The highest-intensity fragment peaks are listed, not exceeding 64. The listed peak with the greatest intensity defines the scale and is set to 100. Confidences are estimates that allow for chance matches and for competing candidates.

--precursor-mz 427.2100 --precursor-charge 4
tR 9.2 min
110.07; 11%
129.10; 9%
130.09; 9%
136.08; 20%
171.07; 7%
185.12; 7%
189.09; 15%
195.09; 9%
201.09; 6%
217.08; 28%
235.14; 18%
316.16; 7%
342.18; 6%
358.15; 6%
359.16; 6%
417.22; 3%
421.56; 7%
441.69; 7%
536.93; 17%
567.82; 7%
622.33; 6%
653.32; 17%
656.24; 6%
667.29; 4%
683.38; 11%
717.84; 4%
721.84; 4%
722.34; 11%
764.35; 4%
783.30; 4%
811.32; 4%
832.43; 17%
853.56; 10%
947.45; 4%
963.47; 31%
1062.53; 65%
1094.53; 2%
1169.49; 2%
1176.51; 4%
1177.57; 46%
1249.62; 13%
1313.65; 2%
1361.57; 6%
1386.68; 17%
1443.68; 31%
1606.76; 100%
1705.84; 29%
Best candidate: VYGHDGSGHLHNWVK (prob. 90%)
Share of listed intensity explained: 38%
Bond coverage: 5 of 14
Stretches of unproven order: D5-L10, H11-K15
Interpreted peaks:
- Imm-H, 110.07
- y1-H2O, 129.10
- y1-NH3, 130.09
- Imm-Y, 136.08
- a2, 235.14
- y5(2+), 342.18
- int(YGH), 358.15
- y13(2+), 722.34
- y11, 1249.62
- y12, 1386.68
- y13, 1443.68
- y14, 1606.76

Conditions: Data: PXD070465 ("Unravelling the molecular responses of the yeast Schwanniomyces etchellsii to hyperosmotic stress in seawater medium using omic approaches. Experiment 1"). Experimental condition: organism: Schwanniomyces etchellsii; strain: CECT 11406; material: yeast cells. The enzyme used for digestion was trypsin. Spectrometer: TripleTOF 6600+.